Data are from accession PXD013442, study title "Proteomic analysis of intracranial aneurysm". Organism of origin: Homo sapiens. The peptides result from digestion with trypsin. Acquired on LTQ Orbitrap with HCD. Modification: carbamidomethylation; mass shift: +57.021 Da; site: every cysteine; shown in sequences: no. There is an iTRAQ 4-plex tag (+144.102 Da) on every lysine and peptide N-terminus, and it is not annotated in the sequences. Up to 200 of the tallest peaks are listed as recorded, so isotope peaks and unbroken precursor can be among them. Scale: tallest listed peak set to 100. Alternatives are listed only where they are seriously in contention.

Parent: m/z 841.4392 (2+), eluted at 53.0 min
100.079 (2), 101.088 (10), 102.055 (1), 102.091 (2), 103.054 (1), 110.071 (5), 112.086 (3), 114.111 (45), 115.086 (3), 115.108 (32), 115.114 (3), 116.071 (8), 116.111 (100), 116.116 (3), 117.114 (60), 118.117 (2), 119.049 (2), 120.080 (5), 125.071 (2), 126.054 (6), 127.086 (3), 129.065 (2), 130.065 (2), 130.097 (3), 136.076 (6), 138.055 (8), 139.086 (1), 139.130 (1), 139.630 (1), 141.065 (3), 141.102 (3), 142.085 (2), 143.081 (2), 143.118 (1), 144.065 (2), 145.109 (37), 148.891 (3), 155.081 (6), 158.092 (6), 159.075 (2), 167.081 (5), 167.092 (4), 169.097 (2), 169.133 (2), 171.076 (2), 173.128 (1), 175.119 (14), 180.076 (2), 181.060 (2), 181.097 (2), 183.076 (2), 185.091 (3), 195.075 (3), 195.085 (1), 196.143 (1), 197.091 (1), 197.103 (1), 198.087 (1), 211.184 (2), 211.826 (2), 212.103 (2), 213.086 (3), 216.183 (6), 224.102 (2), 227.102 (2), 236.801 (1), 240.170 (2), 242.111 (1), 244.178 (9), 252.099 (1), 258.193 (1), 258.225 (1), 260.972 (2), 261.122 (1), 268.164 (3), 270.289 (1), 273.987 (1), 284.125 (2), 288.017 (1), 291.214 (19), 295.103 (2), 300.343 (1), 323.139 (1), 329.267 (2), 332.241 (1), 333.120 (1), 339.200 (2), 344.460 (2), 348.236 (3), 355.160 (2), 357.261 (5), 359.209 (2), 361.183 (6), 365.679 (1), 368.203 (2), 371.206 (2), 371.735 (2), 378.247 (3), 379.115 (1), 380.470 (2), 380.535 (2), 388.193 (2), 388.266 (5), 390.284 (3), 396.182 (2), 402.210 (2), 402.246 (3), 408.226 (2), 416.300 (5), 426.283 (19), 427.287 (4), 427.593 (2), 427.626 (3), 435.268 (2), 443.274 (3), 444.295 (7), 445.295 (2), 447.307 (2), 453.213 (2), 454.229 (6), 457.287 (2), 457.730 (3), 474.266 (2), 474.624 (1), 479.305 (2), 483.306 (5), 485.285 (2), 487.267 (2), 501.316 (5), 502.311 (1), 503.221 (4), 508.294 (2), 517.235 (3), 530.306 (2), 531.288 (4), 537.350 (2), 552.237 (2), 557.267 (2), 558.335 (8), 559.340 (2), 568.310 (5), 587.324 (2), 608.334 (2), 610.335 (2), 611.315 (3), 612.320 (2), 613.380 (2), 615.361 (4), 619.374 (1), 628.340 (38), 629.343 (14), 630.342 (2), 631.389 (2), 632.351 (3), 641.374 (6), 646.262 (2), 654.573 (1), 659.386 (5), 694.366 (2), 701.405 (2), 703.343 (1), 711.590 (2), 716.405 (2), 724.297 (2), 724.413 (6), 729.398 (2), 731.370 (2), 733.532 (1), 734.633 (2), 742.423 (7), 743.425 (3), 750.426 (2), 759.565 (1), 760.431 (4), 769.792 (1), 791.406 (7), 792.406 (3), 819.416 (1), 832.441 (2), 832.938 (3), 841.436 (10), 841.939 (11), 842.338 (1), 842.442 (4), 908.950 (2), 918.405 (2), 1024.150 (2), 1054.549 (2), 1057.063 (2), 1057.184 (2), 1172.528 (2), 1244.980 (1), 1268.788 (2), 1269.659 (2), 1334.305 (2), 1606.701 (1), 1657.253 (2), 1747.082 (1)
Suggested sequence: VLSGGTTMYPGIADR (0.99)
Modified residues: only the fixed ones
Elemental formula: C70[13C]3H120N19[15N]O23S
Theoretical neutral mass: 1680.8627 Da
Precursor error: +0.7 ppm
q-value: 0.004
Precursor neutral mass: 1680.864 Da
Termini: one end was not made by the enzyme
Order not fixed by the main ion series: A13-D14
Annotation: [(116.111, "tag reporter"), (117.114, "tag reporter"), (114.111, "tag reporter"), (628.340, "y6"), (145.109, "cleaved tag"), (115.108, "tag reporter"), (426.283, "b3-H2O"), (175.119, "y1"), (629.343, "y6 M+1"), (841.939, "prec^2+ M+1"), (841.436, "prec^2+"), (244.178, "b1"), (558.335, "b5"), (791.406, "y7"), (444.295, "b3"), (742.423, "b7-H2O"), (641.374, "b6-H2O"), (454.229, "int(PGIAD)"), (136.076, "Y immonium"), (158.092, "y1-NH3"), (361.183, "y3"), (155.081, "int(PG)"), (216.183, "a1"), (357.261, "b2"), (416.300, "a3"), (501.316, "b4"), (483.306, "b4-H2O"), (659.386, "b6"), (760.431, "b7"), (531.288, "y5"), (842.442, "prec^2+ M+2"), (427.287, "b3-H2O M+1"), (611.315, "y6-NH3"), (127.086, "int(PG-CO)"), (116.116, "tag reporter"), (743.425, "b7-H2O M+1"), (792.406, "y7 M+1"), (141.065, "int(GT-H2O)"), (115.114, "tag reporter"), (268.164, "int(PGI)"), (112.086, "R-NH3 immonium"), (832.938, "prec-H2O^2+ M+1"), (329.267, "a2"), (559.340, "b5 M+1"), (612.320, "y6-NH3 M+1"), (474.266, "y4"), (118.117, "tag reporter M+1"), (630.342, "y6 M+2"), (445.295, "b3 M+1"), (339.200, "int(PGIA)"), (631.389, "a6"), (610.335, "y6-H2O"), (832.441, "prec-H2O^2+"), (453.213, "y8-NH3^2+"), (159.075, "int(GT)"), (261.122, "int(YP)")]